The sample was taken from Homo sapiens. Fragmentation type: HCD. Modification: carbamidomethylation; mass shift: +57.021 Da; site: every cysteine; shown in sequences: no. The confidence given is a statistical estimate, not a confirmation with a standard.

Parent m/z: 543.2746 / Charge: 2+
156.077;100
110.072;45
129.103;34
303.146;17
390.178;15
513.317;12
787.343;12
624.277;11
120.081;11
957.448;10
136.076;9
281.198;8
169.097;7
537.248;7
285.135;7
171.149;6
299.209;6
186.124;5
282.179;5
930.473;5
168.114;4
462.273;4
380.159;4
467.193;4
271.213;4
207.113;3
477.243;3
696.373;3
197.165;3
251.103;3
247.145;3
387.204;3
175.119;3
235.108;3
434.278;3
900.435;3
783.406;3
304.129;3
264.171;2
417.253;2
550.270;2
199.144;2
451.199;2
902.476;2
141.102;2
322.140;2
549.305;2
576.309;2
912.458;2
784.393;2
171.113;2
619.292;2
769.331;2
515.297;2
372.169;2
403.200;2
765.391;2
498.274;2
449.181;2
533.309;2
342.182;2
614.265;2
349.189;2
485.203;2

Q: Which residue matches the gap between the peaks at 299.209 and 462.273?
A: Gap of 163.064 observed, consistent with residue mass 163.063 for tyrosine (Y).

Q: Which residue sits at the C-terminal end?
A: H, histidine.

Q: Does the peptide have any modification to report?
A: None.

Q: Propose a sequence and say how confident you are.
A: KGIYSFSFH
Conf.: 0.99

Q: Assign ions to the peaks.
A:
m/z 110.07: imm. H
m/z 120.08: imm. F
m/z 136.08: imm. Y
m/z 156.08: y1
m/z 168.11: b2-H2O
m/z 169.10: b2-NH3
m/z 171.11: int(GI)
m/z 186.12: b2
m/z 207.11: int(SF-CO)
m/z 235.11: int(SF)
m/z 251.10: int(YS)
m/z 271.21: a3
m/z 281.20: b3-H2O
m/z 282.18: b3-NH3
m/z 285.14: y2-H2O
m/z 299.21: b3
m/z 303.15: y2
m/z 304.13: int(SFS-H2O)
m/z 322.14: int(SFS)
m/z 372.17: y3-H2O
m/z 390.18: y3
m/z 434.28: a4
m/z 462.27: b4
m/z 485.20: int(YSFS)
m/z 537.25: y4
m/z 549.31: b5
m/z 624.28: y5
m/z 696.37: b6
m/z 765.39: b7-H2O
m/z 769.33: y6-H2O
m/z 783.41: b7
m/z 787.34: y6
m/z 900.44: y7
m/z 902.48: a8
m/z 912.46: b8-H2O
m/z 930.47: b8
m/z 957.45: y8